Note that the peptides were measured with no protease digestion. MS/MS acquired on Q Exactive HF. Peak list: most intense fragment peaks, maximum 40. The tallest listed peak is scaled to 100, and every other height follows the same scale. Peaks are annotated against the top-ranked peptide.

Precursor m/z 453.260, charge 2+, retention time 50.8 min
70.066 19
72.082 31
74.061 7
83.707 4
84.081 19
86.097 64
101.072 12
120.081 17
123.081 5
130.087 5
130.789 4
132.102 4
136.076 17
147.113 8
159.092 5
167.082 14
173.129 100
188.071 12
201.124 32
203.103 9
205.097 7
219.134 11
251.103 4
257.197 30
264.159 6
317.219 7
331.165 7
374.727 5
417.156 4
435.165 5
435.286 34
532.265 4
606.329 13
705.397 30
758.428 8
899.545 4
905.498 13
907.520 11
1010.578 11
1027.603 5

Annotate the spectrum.
147.11 is y1 +K | 317.22 is y3 +GL | 606.33 is y6 +GTM | 705.40 is y7 +V | 201.12 is b2 +TV | 130.09 is y1-NH3 | 74.06 is a1 | 173.13 is a2 | 72.08 is imm(V) | 84.08 is imm(K-NH3) | 86.10 is imm(L/I)

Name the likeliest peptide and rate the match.
- TVVGTMGLK [90%]
- TVSGLMGLK [5%]
Different peptides fit this precursor.

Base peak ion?
What appears at m/z 173.129 is a2, namely the first 2 residues (TV), charge 1+, minus CO.

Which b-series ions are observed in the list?
b2.

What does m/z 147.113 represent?
That peak, m/z 147.113, is y1: the last residue (K), charge 1+.